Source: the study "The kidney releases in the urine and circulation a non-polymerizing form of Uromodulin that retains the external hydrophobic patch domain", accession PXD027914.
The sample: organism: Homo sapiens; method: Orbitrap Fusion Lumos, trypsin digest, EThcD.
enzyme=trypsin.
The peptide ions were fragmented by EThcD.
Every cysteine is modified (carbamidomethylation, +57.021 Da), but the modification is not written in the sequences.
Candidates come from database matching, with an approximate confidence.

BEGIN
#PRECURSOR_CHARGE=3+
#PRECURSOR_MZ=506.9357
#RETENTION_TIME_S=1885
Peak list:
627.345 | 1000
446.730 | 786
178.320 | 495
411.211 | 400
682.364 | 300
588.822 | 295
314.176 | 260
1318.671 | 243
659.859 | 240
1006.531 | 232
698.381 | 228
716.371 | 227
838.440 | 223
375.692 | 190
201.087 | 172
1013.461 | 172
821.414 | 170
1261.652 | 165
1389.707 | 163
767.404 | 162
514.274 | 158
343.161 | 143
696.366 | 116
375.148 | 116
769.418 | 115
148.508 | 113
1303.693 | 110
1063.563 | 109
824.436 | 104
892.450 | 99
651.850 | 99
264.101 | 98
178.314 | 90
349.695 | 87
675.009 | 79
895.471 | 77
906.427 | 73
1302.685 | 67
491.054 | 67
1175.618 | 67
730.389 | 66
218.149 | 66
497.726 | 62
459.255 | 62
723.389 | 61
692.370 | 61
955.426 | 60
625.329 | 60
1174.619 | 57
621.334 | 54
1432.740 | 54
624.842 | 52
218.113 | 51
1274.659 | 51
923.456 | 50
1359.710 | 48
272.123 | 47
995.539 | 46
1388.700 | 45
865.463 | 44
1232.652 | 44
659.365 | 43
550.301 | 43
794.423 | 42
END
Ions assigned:
- y2 +AK, 218.15
- y5 +PSG, 459.26
- y7 +PA, 627.35
- y7²⁺, 314.18
- y8 +A, 698.38
- y8²⁺, 349.70
- y9 +A, 769.42
- y14²⁺, 588.82
- y16²⁺ +AA, 659.86
- z6, 514.27
- z8 +AP, 682.36
- z10 +AA, 824.44
- z11 +A, 895.47
- z13 +AP, 1063.56
- z16 +AAP, 1302.69
- z16²⁺, 651.85
- z17²⁺ +E, 716.37
- b2 +AE, 201.09
- b3 +A, 272.12
- b4 +A, 343.16
- b10, 821.41
- b11 +A, 892.45
- c2 +AE, 218.11
- c7, 625.33
- c8 +A, 696.37
- c9 +A, 767.40
- c10 +A, 838.44
- c12 +AP, 1006.53
- c14 +AP, 1174.62
- c15 +S, 1261.65
- c16 +G, 1318.67
- c17 +A, 1389.71
- z16+H, 1303.69
- z17+H, 1432.74
- c17-H, 1388.70
- c14 13C, 1175.62
What it could be:
1. AEAAPAPAAAAPAPSGAK, 99%
PTMs: none
Calculated monoisotopic mass: 1517.7838 Da
Mass error: +1.0 ppm
Backbone bonds with an ion: 16 of 17
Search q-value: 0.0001
Observed mass: 1517.785 Da
Order not fixed by the main ion series: A6-P7